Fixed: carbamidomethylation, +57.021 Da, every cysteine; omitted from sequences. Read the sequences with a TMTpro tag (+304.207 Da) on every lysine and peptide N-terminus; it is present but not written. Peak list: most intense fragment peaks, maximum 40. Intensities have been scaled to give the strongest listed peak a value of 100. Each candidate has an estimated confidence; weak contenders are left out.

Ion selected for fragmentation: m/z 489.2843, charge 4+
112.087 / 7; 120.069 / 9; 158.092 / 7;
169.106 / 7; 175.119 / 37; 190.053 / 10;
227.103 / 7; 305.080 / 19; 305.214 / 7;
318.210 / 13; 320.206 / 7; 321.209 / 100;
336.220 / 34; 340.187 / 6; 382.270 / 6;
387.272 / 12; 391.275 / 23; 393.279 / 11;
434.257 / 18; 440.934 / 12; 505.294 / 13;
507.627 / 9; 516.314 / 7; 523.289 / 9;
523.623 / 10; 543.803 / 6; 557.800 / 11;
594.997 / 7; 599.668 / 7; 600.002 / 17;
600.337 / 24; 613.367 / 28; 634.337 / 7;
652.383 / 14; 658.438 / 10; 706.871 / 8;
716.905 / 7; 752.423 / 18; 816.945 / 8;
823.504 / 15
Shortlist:
  EAEANRRPLPELVR 99%
PTMs: only the fixed ones | Formula: C78[13C]7H145N25[15N]2O25 | Theoretical neutral mass: 1953.1080 Da | Measured neutral mass: 1953.108 Da | Residues whose order the peaks leave open: A4-R7, P8-L9, L12-V13
What each peak is: imm(R-NH3) 112.087 | y1-NH3 158.092 | y1 175.119 | whole tag 305.214 | LPE internal 340.187 | y3 387.272 | b1 434.257 | y11³⁺ 440.934 | b2 505.294 | y13³⁺ 507.627 | y4 516.314 | b11³⁺ 523.289 | b11³⁺ isotope 523.623 | b7-NH3²⁺ 557.800 | y5 613.367 | b3 634.337 | y11-NH3²⁺ 652.383 | y12-NH3²⁺ 716.905 | y13-NH3²⁺ 752.423 | y7 823.504

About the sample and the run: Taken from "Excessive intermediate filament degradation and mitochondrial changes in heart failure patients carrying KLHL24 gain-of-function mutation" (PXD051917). The sample under study is from Homo sapiens. Cleaved with trypsin. For these measurements the instrument was Orbitrap Exploris 480 and fragmentation was done by HCD.